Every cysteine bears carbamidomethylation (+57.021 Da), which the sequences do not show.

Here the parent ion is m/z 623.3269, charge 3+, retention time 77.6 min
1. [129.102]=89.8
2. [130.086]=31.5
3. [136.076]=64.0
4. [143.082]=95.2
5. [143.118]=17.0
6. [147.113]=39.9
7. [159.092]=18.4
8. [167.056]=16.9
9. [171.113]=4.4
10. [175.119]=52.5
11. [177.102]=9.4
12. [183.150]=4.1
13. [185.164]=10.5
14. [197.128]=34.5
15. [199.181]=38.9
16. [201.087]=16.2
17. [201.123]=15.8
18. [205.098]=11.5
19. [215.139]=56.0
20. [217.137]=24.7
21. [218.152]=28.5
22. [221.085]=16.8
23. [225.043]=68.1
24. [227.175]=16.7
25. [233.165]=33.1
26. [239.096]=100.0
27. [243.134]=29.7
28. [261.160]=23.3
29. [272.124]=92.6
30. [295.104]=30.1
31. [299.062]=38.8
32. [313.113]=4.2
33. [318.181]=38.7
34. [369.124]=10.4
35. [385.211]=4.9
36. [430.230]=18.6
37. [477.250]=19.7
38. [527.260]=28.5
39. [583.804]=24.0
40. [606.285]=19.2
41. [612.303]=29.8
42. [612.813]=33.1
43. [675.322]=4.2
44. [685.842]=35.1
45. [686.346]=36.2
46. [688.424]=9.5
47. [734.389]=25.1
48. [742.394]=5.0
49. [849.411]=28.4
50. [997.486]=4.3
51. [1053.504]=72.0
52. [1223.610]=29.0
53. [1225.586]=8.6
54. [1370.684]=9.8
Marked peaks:
- 129.10: y1-H2O
- 130.09: y1-NH3
- 143.08: b2
- 147.11: y1
- 201.12: y2-NH3
- 218.15: y2
- 272.12: b3
- 318.18: int. LFG
- 385.21: b4
- 477.25: y4
- 527.26: y9 2+
- 583.80: y10 2+
- 606.29: y5
- 612.30: y11 2+
- 685.84: y12 2+
- 686.35: y12 2+ M+1
- 734.39: y6
- 742.39: y13 2+
- 849.41: y7
- 1053.50: y9
- 1223.61: y11
- 1370.68: y12
Peptide matches:
- AAEILFGLGFDKEMQAK 99%
Monoisotopic mass: 1866.9550 Da; Share of listed intensity explained: 49%; Bonds covered: 13 of 16; From protein: ABC transporter F family member 1 (ABCF1, Q9FJH6); Position in protein: 192-208; Precursor neutral mass: 1866.959 Da; Order taken from the database: G9-F10, M14-Q15

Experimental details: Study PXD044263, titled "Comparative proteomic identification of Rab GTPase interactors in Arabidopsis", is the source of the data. The sample originates from Arabidopsis thaliana. Experimental condition: strain: Col-0; material: roots; treatment: naphthyl acetic acid; dose: 5 µM; time: 3 days after treatment (17 days growth); medium: 0.3x Murashige and Skoog, 1% sucrose, liquid; extract: anti-GFP co-immunoprecipitation of crosslinked microsomes. Proteolysis: trypsin. For these measurements the instrument was Q Exactive.